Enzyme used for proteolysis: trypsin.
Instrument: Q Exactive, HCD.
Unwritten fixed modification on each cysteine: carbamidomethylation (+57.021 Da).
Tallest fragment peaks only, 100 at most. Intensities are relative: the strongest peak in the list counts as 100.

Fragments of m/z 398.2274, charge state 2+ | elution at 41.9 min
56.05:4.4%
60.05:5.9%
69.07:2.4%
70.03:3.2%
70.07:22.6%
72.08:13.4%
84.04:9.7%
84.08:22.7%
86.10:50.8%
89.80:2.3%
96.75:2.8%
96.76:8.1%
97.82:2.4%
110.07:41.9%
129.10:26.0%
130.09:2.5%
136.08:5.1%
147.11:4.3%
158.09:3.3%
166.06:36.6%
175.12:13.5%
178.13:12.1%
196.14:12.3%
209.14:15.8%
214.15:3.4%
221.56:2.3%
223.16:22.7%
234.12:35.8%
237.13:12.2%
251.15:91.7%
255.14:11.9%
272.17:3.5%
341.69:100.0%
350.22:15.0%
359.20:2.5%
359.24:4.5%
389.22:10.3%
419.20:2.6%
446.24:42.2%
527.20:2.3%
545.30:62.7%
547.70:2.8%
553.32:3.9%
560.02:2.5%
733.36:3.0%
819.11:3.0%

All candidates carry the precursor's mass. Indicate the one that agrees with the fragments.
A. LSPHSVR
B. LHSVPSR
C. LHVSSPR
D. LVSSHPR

(C)

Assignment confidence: secure
Peak annotations:
- immonium S, 60.05
- immonium P, 70.07
- immonium V, 72.08
- immonium L/I, 86.10
- immonium H, 110.07
- y1-NH3, 158.09
- y1, 175.12
- int HV-CO, 209.14
- a2, 223.16
- int HV, 237.13
- b2, 251.15
- y2-NH3, 255.14
- y2, 272.17
- y6^2, 341.69
- b3, 350.22
- y3, 359.20
- precursor-H2O^2, 389.22
- y4, 446.24
- y5, 545.30